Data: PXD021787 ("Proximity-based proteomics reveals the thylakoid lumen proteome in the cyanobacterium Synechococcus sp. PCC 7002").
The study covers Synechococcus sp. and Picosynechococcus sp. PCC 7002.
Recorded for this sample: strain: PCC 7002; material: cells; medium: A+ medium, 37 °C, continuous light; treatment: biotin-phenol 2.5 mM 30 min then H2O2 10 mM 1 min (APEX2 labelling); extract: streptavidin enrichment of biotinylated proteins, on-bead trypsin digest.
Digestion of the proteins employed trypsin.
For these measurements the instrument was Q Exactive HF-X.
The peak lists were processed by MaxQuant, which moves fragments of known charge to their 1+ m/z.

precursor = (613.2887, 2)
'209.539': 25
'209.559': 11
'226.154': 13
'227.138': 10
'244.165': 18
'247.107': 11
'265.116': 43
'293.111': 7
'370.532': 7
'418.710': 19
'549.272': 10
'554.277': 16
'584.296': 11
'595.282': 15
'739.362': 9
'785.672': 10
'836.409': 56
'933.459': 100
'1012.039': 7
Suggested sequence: EYPPGQHGQGR, probability 0.90
Calculated mass: 1224.5636 Da
Error: -0.6 ppm
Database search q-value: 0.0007
Measured neutral mass: 1224.563 Da
Peak assignments: 265.116 [a2], 293.111 [b2], 418.710 [y8++], 554.277 [y5], 739.362 [y7], 836.409 [y8], 933.459 [y9]